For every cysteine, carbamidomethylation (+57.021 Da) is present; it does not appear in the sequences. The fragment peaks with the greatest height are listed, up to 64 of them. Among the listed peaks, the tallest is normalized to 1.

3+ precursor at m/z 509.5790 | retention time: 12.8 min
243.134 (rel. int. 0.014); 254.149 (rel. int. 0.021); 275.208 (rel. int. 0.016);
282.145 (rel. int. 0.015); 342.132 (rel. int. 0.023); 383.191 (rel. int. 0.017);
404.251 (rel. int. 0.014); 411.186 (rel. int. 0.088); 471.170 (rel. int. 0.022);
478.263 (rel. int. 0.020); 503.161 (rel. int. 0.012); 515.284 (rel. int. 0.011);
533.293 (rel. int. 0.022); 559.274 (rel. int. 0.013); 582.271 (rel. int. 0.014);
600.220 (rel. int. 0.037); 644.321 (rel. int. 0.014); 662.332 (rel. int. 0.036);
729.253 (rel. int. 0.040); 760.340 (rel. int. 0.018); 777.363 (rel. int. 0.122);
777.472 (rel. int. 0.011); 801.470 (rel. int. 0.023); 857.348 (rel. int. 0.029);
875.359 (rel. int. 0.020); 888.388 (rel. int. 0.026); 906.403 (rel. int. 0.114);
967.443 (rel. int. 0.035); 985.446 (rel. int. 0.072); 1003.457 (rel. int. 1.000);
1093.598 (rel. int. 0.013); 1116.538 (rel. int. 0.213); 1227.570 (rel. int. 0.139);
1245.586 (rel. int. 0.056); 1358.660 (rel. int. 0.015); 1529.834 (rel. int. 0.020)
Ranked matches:
1. (pyro)-EGLELPEDEEEKK	0.75
Marked peaks:
  1003.457 y8
  1116.538 y9
  1227.570 y10-18
  777.363 y6
  906.403 y7
  411.186 b4
  985.446 y8-18
  1245.586 y10
  729.253 internal-PEDEEE
  662.332 y5
  888.388 y7-18
  342.132 internal-PED
  533.293 y4
  471.170 internal-PEDE
  254.149 a3
  760.340 y6-17
  383.191 a4
  275.208 y2
  1358.660 y11
  282.145 b3
  644.321 y5-18
  404.251 y3
  243.134 internal-LE
  503.161 internal-EDEE
  515.284 y4-18

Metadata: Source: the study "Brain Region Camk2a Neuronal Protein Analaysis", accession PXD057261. Sample from Mus musculus. Sample conditions: extract: BONCAT-labelled protein enrichment (DBCO beads). Peptides were produced with trypsin as the protease. What were the spectra measured on? timsTOF Pro.